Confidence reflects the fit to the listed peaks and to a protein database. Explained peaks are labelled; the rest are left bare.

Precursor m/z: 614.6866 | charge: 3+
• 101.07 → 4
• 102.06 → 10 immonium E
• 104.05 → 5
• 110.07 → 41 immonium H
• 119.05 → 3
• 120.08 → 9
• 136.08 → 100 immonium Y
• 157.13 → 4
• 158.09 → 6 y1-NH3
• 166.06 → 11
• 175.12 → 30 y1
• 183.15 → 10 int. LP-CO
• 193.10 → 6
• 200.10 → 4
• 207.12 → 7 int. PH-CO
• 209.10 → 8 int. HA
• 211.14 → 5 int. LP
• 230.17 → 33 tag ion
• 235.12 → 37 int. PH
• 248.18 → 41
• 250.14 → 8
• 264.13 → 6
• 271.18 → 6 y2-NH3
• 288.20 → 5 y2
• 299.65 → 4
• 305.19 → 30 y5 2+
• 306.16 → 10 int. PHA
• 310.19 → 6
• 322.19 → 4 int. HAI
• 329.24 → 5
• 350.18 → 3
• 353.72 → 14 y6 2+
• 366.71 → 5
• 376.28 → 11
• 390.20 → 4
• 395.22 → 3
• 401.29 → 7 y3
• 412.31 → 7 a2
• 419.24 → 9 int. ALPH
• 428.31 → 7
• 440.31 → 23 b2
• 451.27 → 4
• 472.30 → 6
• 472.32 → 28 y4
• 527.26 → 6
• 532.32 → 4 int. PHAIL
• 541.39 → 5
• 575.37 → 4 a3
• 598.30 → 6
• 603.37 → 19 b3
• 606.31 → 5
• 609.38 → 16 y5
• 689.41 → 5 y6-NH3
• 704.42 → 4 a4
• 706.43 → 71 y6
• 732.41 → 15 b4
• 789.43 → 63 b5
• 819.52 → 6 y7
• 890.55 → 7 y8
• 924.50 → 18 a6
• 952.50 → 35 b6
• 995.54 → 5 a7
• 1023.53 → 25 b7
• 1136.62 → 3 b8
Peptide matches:
  [TMT6plex]-PIYEGYALPHAILR: 0.99
Molecular formula: C85[13C]4H137N20[15N]O21; Intensity explained: 80%; Cleavages seen: 12 of 13; Neutral mass: 1841.038 Da; Peptide ends: one end was not made by the enzyme; Order not fixed by the main ion series: P1-I2

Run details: The specimen is from Mus musculus. Recorded for this sample: material: primary lung fibroblasts; tmt channels: control, hypoosmotic, hyperosmotic, low temperature, high temperature (duplicates) mixed in one run. Protein digestion was performed with trypsin. Measured on Q Exactive (HCD).